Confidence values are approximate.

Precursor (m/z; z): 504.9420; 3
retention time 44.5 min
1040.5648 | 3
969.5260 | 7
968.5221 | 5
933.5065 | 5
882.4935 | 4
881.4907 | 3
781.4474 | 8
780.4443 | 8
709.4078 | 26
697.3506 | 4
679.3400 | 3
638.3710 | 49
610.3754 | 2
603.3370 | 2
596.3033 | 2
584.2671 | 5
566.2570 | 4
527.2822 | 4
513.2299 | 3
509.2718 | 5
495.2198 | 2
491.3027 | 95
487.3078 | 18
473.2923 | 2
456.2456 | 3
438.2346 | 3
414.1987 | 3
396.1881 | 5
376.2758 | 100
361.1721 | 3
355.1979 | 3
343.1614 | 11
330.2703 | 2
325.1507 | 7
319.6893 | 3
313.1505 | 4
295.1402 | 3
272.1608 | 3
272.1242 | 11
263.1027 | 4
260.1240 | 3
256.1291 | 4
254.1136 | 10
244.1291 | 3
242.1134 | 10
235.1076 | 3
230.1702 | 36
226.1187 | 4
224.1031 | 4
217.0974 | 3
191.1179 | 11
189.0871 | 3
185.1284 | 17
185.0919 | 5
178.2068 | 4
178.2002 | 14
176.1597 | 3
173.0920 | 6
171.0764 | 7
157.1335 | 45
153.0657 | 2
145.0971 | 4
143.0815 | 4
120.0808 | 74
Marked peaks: 120.0808 imm F, 143.0815 int AA, 145.0971 int TA-28, 157.1335 a2, 171.0764 int ST-18, 173.0920 int TA, 185.1284 b2, 189.0871 int ST, 226.1187 int TAA-18, 230.1702 whole tag, 235.1076 int FD-28, 242.1134 int TAS-18, 244.1291 int TAA, 260.1240 int TAS, 263.1027 int FD, 272.1608 b3, 319.6893 y3^2, 355.1979 b4-18, 361.1721 int STTA, 376.2758 y1, 456.2456 b5-18, 473.2923 y2-18, 491.3027 y2, 527.2822 b6-18, 638.3710 y3, 709.4078 y4, 780.4443 y5, 881.4907 y6, 968.5221 y7
Rank 1: ALSTTASTAAFDK[+229.1629] - 99%
Chemical formula: C63[13C]4H110N15[15N]O23
Explained intensity: 74%
From protein: Selenocysteine-specific elongation factor (Eefsec, Q9JHW4)
Organism: Mus musculus
Measured neutral mass: 1511.804 Da
Stretches of unproven order: A1-L2, T4-A6

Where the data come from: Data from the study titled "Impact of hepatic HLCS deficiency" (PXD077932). Origin (species): Mus musculus. The sample: run type: fraction series; material: liver; genotype: Hlcs floxed; time: 24 h fasted; tmt mix: eGFP-injected control and iCre-injected Hlcs liver knockout; fraction: 17. Digest: trypsin. Peptides were fragmented with HCD and the spectra were recorded on Orbitrap Fusion Lumos.